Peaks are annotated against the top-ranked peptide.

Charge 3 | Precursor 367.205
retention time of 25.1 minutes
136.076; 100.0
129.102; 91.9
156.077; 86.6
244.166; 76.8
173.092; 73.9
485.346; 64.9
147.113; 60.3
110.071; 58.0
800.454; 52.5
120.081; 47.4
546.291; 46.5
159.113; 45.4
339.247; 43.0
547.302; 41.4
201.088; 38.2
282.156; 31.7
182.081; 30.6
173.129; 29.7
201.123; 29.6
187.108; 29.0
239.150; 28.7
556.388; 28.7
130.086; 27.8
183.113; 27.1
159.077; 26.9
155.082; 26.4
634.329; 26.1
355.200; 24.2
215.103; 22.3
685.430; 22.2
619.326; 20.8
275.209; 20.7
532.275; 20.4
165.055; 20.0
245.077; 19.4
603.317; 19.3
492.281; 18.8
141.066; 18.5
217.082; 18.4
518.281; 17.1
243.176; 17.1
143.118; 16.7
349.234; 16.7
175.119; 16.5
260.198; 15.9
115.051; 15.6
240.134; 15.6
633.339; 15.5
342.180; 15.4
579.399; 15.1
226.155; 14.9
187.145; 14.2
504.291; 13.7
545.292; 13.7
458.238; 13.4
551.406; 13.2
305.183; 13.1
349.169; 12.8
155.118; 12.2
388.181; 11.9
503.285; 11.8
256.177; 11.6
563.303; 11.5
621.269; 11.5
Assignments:
mz,ion
147.113,y1 +K
275.209,y2 +K
485.346,y4 +PL
243.176,y4++
556.388,y5 +A
685.430,y6 +E
800.454,y7 +D
201.088,b2 +AE
129.102,y1-H2O
130.086,y1-NH3
173.092,a2
Likeliest peptide: AEVDEAPLKK
Match confidence: 99%
Other possibilities: none close
Elemental formula: C48H82N12O17 | Theoretical neutral mass: 1098.5921 Da | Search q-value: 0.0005 | Specificity: one end was not made by the enzyme | Stretches of unproven order: A1-E2, P7-L8

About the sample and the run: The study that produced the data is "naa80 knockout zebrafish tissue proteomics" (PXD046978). The sample was taken from Danio rerio. Digestion protease: trypsin. Which instrument and fragmentation? Orbitrap Exploris 480 and HCD.